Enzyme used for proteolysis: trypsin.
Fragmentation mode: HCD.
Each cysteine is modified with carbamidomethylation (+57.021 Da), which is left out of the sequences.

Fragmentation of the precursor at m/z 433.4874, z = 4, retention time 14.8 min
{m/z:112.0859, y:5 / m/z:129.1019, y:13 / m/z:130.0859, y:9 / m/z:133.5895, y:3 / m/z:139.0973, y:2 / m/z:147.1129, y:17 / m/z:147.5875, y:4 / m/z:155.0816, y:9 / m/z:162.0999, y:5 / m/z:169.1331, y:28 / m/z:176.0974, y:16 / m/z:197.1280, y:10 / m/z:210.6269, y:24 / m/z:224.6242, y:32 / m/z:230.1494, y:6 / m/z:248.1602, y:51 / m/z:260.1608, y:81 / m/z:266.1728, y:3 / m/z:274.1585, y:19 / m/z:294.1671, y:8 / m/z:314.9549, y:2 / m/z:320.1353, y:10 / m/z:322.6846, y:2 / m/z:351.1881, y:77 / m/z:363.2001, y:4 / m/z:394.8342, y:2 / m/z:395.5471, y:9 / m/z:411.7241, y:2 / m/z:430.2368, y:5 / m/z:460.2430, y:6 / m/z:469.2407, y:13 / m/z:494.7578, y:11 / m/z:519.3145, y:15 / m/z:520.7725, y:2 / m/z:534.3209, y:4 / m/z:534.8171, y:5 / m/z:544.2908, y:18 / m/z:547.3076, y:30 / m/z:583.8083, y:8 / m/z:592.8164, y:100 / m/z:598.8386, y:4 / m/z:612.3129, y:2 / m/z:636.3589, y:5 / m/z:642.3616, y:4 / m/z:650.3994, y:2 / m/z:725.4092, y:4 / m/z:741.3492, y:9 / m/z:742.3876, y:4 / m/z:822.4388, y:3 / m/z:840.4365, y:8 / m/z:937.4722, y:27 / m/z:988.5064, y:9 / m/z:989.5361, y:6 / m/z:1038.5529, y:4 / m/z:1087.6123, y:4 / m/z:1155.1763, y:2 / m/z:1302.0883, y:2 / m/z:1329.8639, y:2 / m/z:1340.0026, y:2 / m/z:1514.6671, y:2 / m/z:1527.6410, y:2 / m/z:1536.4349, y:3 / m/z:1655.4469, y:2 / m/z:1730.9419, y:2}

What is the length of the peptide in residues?
A total of 16 residues.

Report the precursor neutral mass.
Evaluating 4 × (m/z − 1.00728) gives 1729.920 Da.

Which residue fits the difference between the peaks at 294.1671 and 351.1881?
The peaks are 57.0210 apart, matching glycine (G) with residue mass 57.0215.

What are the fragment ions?
m/z 112.09: imm. R-NH3
m/z 129.10: y1-H2O
m/z 130.09: y1-NH3
m/z 147.11: y1
m/z 147.59: b2^2
m/z 155.08: internal GP
m/z 169.13: internal PV-CO
m/z 176.10: b3^2
m/z 197.13: internal PV
m/z 224.62: b4^2
m/z 230.15: y2-H2O
m/z 248.16: y2
m/z 266.17: a2
m/z 274.16: b5^2
m/z 294.17: b2
m/z 322.68: b6^2
m/z 351.19: b3
m/z 363.20: y10^3
m/z 395.55: y11^3
m/z 430.24: y8^2
m/z 460.24: y4
m/z 494.76: y9^2
m/z 519.31: a5
m/z 544.29: y10^2
m/z 547.31: b5
m/z 583.81: y11-H2O^2
m/z 592.82: y11^2
m/z 636.36: b12^2
m/z 742.39: b14^2
m/z 988.51: y9

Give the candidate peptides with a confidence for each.
RHGPVPVEARTAPDTK 99%

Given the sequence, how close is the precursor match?
The calculated m/z is 433.4879, so the error is -1.1 ppm.